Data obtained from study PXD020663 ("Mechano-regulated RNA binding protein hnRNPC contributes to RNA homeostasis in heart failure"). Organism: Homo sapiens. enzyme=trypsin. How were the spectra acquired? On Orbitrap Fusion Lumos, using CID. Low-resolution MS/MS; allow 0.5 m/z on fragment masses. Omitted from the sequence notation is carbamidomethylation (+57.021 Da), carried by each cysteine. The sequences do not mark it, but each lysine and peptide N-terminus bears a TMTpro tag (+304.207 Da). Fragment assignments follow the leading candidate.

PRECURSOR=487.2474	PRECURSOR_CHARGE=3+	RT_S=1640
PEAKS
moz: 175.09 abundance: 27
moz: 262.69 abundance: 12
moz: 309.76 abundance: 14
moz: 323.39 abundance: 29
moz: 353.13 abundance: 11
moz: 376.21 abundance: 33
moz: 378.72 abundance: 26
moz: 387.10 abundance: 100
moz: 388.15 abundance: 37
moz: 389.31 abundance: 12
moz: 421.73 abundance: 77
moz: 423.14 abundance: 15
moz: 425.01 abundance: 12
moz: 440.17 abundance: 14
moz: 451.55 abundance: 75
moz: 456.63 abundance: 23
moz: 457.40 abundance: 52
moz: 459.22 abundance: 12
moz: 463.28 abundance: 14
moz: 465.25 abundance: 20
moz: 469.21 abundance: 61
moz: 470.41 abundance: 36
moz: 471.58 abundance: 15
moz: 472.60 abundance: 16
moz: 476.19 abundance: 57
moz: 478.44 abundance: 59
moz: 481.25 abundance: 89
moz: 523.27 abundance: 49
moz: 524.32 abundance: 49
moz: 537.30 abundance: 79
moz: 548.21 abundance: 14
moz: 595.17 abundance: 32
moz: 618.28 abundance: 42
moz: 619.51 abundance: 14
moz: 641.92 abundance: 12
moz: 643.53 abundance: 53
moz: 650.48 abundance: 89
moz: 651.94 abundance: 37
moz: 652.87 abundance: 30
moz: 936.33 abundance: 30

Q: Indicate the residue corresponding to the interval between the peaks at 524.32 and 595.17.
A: Taking the difference yields 70.85, in agreement with alanine (A), residue mass 71.04.

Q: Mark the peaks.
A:
ion	m/z
y1 +R	175.09
y3 +PD	387.10
y4 +H	524.32
y4++	262.69
y5 +A	595.17
y7++ +SC	421.73
b1 +A	376.21
b3 +LE	618.28
b3++	309.76
b4++ +S	353.13
b6 +CA	936.33
b6++	469.21
b7++ +H	537.30
b9++ +PD	643.53
parent-H2O+++	481.25
y3 isotope	388.15

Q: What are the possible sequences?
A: ALESCAHPDR
Probability correct: 0.99
Close rivals: none

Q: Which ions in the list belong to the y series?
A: y1, y3, y4, y5 and y7.

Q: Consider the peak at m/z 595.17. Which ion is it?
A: Peak at m/z 595.17, assigned y5: the last 5 residues (AHPDR), charge 1+.